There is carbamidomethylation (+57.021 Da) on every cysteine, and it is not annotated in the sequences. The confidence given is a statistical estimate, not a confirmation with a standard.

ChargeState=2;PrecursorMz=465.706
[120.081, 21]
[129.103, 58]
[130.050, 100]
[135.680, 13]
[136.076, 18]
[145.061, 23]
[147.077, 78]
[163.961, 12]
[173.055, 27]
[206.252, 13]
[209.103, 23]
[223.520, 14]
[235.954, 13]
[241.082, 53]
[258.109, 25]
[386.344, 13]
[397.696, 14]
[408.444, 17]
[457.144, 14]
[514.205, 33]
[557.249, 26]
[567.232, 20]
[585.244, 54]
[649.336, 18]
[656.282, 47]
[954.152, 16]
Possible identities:
1. DGGFHAAQQ (0.99)
Mods: none | Molecular formula: C39H55N13O14 | Monoisotopic mass: 929.3991 Da | Intensity explained: 63% | Bonds covered: 5 of 8 | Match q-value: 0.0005 | Protein: HECT-type E3 ubiquitin transferase (LOC113492745, A0A7E5VD20) | Position in protein: 232-240 | Taxon: Trichoplusia ni | Order not shown by the fragments: D1-G2, G3-H5
Fragment annotation:
| m/z | ion |
|---|---|
| 147.077 | y1 |
| 173.055 | b2 |
| 514.205 | b5 |
| 585.244 | b6 |
| 656.282 | b7 |
| 130.050 | y1-NH3 |
| 258.109 | y2-NH3 |
| 567.232 | b6-H2O |
| 145.061 | a2 |
| 557.249 | a6 |
| 209.103 | internal-HA |
| 120.081 | imm. F |

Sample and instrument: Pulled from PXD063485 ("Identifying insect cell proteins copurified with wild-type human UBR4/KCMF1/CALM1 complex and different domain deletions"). This one is from Trichoplusia ni. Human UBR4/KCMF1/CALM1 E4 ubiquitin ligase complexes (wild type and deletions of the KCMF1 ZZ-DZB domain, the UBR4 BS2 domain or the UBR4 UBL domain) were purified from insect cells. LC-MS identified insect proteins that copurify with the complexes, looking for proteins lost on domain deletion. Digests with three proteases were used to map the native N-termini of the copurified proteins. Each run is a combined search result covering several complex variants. Experimental condition: strain: High Five cells; material: purified recombinant human UBR4/KCMF1/CALM1 complex with copurified insect proteins; extract: HisTrap affinity and size-exclusion purification. Digestion of the proteins employed Asp-N. Peptides were fragmented with HCD and the spectra were recorded on Orbitrap Exploris 480.